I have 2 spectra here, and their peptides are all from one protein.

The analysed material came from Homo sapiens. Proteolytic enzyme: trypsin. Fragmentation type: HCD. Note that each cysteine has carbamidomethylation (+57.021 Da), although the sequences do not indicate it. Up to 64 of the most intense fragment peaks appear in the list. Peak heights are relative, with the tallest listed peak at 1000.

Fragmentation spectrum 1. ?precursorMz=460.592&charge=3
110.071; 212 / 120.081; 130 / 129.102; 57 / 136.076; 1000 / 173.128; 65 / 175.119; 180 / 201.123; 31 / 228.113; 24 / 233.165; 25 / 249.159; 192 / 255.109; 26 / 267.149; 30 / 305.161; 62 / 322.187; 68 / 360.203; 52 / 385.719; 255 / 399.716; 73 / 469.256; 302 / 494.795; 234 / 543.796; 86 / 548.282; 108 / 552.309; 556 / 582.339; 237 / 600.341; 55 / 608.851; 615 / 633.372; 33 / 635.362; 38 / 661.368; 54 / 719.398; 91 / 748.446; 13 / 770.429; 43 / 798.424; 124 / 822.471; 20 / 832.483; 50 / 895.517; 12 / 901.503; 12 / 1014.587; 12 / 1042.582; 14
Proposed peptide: YIDRIHIFFR - very strong, 99%
Explained peaks: imm H (110.071), imm F (120.081), imm Y (136.076), y1 (175.119), a2 (249.159), y2-NH3 (305.161), y2 (322.187), y5^2 (360.203), b6^2 (399.716), y3 (469.256), y7^2 (494.795), y8-NH3^2 (543.796), b4 (548.282), y8^2 (552.309), y4 (582.339), y9-NH3^2 (600.341), y9^2 (608.851), a5 (633.372), b5 (661.368), y5 (719.398), a6 (770.429), b6 (798.424), y6 (832.483)

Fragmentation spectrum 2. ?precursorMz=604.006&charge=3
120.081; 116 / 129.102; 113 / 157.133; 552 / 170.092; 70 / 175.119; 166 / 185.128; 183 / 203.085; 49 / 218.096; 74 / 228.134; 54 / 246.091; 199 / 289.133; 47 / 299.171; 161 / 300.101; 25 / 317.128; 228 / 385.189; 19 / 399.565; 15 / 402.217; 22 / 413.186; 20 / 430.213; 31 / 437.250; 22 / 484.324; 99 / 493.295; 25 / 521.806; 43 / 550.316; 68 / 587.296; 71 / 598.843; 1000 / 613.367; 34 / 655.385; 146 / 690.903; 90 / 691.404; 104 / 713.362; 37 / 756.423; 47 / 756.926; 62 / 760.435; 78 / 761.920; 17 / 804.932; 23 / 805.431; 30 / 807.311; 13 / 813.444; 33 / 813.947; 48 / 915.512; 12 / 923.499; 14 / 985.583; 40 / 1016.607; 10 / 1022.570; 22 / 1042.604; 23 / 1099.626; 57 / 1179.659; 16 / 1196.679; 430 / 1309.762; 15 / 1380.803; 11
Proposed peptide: ALNMAIPGGPKFEPLVR - very strong, 99%
Explained peaks: imm F (120.081), a2 (157.133), y1 (175.119), b2 (185.128), int MA (203.085), int NM-CO (218.096), int LN (228.134), int NM (246.091), b3 (299.171), int NMA (317.128), a4 (402.217), b4-NH3 (413.186), b4 (430.213), int PGGPK (437.250), y4 (484.324), y8^2 (493.295), y9^2 (521.806), y10^2 (550.316), y11^2 (598.843), y5 (613.367), y12^2 (655.385), y13^2 (690.903), y13^2 13C (691.404), y14^2 (756.423), y14^2 13C (756.926), y6 (760.435), y15-NH3^2 (804.932), y15-NH3^2 13C (805.431), y15^2 (813.444), y15^2 13C (813.947), y8 (985.583), y9 (1042.604), y10 (1099.626), y11-NH3 (1179.659), y11 (1196.679), y12 (1309.762), y13 (1380.803)

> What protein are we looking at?
Pre-mRNA-processing-splicing factor 8 (PRPF8, Q6P2Q9).